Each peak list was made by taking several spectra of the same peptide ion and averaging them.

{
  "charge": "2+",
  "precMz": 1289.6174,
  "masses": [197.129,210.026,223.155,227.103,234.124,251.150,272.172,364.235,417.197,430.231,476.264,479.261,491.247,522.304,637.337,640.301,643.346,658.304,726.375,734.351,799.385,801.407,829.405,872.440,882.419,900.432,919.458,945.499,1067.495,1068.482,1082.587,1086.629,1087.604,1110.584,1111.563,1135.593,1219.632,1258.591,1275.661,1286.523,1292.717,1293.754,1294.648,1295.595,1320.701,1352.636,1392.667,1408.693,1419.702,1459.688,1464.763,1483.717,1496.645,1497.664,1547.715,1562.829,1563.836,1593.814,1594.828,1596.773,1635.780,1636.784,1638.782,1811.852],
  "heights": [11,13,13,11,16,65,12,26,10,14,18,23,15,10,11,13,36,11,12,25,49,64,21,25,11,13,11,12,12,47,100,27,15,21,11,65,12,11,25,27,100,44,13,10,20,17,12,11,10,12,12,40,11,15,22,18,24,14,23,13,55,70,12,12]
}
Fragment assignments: 801.407: y7, 872.440: y8 +A, 1082.587: y10 +PL, 1292.717: y12 +PI, 1464.763: y14 +GD, 251.150: b2 +IH, 364.235: b3 +L, 479.261: b4 +D, 637.337: b6 +AS, 1286.523: b12, 1496.645: b14 +PI, 223.155: a2, 1497.664: b14 iso1
Top candidate: IHLDASMS[Formyl]C[Carbamidomethyl]AGDPIPLAPETVAER
ID confidence: favoured
Alternative assignments: IHLDAS[Formyl]MSC[Carbamidomethyl]AGDPIPLAPETVAER, outside chance
Too few site-determining ions to place the modification firmly.
Protein match: D-tagatose-1,6-bisphosphate aldolase subunit GatZ (gatZ, P0C8J8); Protein positions: 121-144; Organism: Escherichia coli

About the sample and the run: The sample is from Escherichia coli. Fragmentation was carried out by HCD.